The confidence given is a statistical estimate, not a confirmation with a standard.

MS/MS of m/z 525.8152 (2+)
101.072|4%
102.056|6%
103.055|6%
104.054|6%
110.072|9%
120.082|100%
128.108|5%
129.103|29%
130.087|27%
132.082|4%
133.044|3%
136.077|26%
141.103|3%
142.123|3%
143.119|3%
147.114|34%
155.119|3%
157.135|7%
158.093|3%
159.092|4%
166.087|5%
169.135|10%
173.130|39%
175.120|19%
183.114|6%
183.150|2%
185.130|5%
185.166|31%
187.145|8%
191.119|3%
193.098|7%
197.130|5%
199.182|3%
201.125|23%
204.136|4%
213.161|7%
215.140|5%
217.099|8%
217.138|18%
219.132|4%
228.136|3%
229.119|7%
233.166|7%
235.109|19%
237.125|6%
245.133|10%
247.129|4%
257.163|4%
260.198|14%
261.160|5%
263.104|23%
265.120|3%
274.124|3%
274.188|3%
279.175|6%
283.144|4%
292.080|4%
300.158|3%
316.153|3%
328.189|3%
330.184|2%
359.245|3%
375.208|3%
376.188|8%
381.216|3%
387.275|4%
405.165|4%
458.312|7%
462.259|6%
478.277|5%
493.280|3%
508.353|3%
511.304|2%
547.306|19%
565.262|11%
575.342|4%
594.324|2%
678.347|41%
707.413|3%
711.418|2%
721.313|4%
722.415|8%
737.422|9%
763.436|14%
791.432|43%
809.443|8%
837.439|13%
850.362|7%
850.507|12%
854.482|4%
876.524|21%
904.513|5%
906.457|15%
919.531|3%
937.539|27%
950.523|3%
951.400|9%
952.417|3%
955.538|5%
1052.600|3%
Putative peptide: LSINDLLIK with a sodium ion in place of a proton (+21.982 Da); the site is not settled (90%)
Protein's organism: Candida albicans
Peak annotations: y1 = 147.114, y2 = 260.198, y6 = 737.422, y7 = 850.507, y8 = 937.539, b2 = 201.125, b5 = 565.262, b6 = 678.347, b7 = 791.432, b8 = 904.513, y1-H2O = 129.103, y1-NH3 = 130.087, y8-H2O = 919.531, b2-H2O = 183.114, a2 = 173.130, a7 = 763.436, a8 = 876.524

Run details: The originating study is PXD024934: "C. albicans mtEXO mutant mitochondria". Sample source (organism): Candida albicans. Conditions of this sample: material: isolated mitochondria; extract: FASP trypsin digest. The protease used was trypsin. Mass spectrometer LTQ Orbitrap Elite, fragmentation HCD.